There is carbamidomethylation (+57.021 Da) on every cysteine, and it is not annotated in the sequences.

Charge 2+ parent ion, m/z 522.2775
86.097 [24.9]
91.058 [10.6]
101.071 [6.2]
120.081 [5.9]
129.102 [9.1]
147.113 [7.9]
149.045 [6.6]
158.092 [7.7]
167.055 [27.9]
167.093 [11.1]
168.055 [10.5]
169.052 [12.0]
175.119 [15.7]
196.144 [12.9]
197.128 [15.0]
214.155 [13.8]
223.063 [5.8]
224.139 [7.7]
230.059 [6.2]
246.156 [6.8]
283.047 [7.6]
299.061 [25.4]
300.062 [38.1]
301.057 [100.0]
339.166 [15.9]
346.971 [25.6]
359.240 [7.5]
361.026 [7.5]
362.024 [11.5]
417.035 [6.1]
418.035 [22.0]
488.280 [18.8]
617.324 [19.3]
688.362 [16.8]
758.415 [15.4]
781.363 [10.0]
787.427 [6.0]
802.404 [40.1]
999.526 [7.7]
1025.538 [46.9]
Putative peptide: QLNAEELAR
Match confidence: very strong, 99%
Calculated mass: 1042.5407 Da
Mass error: -0.3 ppm
Cleavages seen: 7 of 8
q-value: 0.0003
Order not shown by the fragments: Q1-L2
Annotated peaks:
- y7+, 802.404
- Imm-L/I, 86.097
- y5+, 617.324
- y4+, 488.280
- y6+, 688.362
- b3-NH3+, 339.166
- y1+, 175.119
- a2+, 214.155
- b2-H2O+, 224.139
- y1-NH3+, 158.092
- y3+, 359.240
- y2+, 246.156
- a1+, 101.071

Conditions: Sample organism: Pseudomonas aeruginosa BWHPSA046. Target proteins of the cyclophostin/cyclipostin analog inhibitor probe CyC32yne were captured from a total lysate of Pseudomonas aeruginosa PAO1 by click-chemistry activity-based protein profiling. Probe-treated lysate was compared with a DMSO control lysate by label-free proteomics. Experimental condition: strain: PAO1; material: total cell lysate; extract: streptavidin enrichment of desthiobiotin-clicked proteins. Protein digestion was performed with trypsin. Mass spectrometer: Q Exactive Plus. Multiply charged fragments may be listed at their singly charged m/z, since the data were charge-deconvoluted.